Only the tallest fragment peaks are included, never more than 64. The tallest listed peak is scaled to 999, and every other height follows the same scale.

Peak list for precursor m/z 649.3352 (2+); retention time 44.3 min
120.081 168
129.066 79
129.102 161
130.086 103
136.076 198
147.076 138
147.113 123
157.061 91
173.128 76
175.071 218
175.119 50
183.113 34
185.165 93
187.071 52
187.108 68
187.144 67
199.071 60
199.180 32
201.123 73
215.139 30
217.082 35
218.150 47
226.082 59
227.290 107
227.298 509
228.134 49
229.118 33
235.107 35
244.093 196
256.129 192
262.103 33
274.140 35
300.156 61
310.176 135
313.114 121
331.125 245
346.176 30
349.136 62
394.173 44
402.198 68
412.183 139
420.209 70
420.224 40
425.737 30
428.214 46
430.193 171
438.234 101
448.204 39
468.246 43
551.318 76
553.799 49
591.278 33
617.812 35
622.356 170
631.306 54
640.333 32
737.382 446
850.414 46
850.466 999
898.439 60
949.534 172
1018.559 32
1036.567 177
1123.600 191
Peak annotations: 129.102 -> y1-H2O, 130.086 -> y1-NH3, 136.076 -> imm(Y), 147.076 -> a2, 147.113 -> y1, 157.061 -> b2-H2O, 175.071 -> b2, 187.071 -> internal DA, 187.108 -> internal SV, 201.123 -> internal ID-CO, 229.118 -> internal ID, 244.093 -> b3-H2O, 256.129 -> internal SSV-H2O, 262.103 -> b3, 274.140 -> internal SSV, 300.156 -> internal IDA, 310.176 -> y2, 331.125 -> b4-H2O, 349.136 -> b4, 420.209 -> a5, 420.224 -> y3-H2O, 425.737 -> y7++, 428.214 -> internal DALQ, 430.193 -> b5-H2O, 438.234 -> y3, 448.204 -> b5, 551.318 -> y4, 622.356 -> y5, 640.333 -> precursor-H2O++, 737.382 -> y6, 850.466 -> y7, 949.534 -> y8, 1018.559 -> y9-H2O, 1036.567 -> y9, 1123.600 -> y10
Best hit: SSSSVIDALQYK (confident)
Modifications: none; Precursor error: -0.2 ppm; Share of listed intensity explained: 69%; Bond coverage: 10 of 11; From protein: Apolipoprotein B-100 (APOB, P04114); Position in protein: 3369-3380; Precursor neutral mass: 1296.656 Da; Peptide ends: one end was not made by the enzyme; Order taken from the database: none

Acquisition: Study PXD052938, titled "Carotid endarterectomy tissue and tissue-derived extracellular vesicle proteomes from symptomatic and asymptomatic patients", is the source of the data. organism=Homo sapiens. The sample was digested using trypsin. Instrument used: Orbitrap Exploris 480. Fragmentation used: HCD.